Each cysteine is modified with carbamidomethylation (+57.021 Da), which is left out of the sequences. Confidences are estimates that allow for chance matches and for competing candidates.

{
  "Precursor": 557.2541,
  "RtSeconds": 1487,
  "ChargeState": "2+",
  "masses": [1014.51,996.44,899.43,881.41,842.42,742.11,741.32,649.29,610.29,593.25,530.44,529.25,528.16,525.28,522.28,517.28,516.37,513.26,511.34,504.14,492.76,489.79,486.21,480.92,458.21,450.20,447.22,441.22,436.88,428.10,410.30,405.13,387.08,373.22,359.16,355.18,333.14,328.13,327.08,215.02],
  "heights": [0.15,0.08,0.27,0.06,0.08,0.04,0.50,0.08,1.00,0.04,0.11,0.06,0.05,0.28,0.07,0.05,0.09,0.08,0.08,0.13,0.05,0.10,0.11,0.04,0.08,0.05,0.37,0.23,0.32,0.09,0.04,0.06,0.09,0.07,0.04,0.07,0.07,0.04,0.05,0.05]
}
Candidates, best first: {"VS[Formyl]GTMYNTGR": 0.65, "[Formyl]-VSGTMYNTGR": 0.25}
The doubt is over which residue is modified.
Annotation, taking the likeliest candidate: y3 = 333.14, y4 = 447.22, y5 = 610.29, y6 = 741.32, y7 = 842.42, y8 = 899.43, y8++ = 450.20, y9 = 1014.51, b4 = 373.22, b5 = 504.14, y5-NH3 = 593.25, y8-H2O = 881.41, y8-H2O++ = 441.22, y9-H2O = 996.44, b4-H2O = 355.18, b5-H2O = 486.21, b6-H2O = 649.29

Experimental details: The study covers Mus musculus and Rattus norvegicus. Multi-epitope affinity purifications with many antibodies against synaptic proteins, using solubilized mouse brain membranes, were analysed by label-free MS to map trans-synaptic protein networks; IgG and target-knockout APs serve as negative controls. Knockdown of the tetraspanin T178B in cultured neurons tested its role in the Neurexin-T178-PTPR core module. Experimental condition: material: brain membrane fraction; treatment: affinity purification with anti-NRX1-3; method: Orbitrap Elite, CID top10. For digestion, trypsin was used. Fragmentation was done with CID. Fragment m/z values are accurate only to about 0.5.